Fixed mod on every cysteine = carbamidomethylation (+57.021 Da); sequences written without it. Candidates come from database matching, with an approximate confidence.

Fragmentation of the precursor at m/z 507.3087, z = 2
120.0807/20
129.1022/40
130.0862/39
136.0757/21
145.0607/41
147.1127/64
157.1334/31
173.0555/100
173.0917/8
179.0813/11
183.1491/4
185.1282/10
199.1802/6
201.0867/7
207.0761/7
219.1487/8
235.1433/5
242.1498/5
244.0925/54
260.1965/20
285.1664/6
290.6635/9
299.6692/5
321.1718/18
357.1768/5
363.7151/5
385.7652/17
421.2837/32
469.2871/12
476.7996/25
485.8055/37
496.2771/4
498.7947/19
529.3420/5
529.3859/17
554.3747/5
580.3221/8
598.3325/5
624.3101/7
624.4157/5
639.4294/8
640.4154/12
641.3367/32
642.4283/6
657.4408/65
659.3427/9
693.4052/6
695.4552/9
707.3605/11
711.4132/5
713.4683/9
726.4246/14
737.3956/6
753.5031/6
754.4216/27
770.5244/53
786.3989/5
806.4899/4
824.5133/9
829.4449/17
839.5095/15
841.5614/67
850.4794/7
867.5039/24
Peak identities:
y1 +K 147.1127
y2 +L 260.1965
y4 +RI 529.3859
y5 +Q 657.4408
y6 +L 770.5244
y6^2 385.7652
y7 +A 841.5614
y7^2 421.2837
b1 +[Carbamyl]-E 173.0555
b2 +A 244.0925
b3 +L 357.1768
b5 +QR 641.3367
b5^2 321.1718
b6 +I 754.4216
b7 +L 867.5039
y1-H2O 129.1022
y1-NH3 130.0862
y5-NH3 640.4154
y6-NH3 753.5031
b5-NH3 624.3101
b6-NH3 737.3956
b7-NH3 850.4794
a1 145.0607
a6 726.4246
a7 839.5095
precursor-NH3^2 498.7947
AL-CO internal 157.1334
AL internal 185.1282
LQ internal 242.1498
QR internal 285.1664
ALQR internal 469.2871
Call: [Carbamyl]-EALQRILK (90%)
Chemical formula: C44H80N14O13
Precursor mass error: -0.1 ppm
Share of listed intensity explained: 74%
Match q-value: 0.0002
Protein: DnaJ homolog shv (LOC113493285, A0A7E5VFE9)
Residues: 335-342
Order not shown by the fragments: none

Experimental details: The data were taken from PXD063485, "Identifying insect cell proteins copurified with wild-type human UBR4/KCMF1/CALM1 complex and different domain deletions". The sample was obtained from Trichoplusia ni. The sample: strain: High Five cells; material: purified recombinant human UBR4/KCMF1/CALM1 complex with copurified insect proteins; extract: HisTrap affinity and size-exclusion purification. Protein digestion was performed with trypsin. Fragmentation was carried out by HCD, with Orbitrap Exploris 480 as the instrument.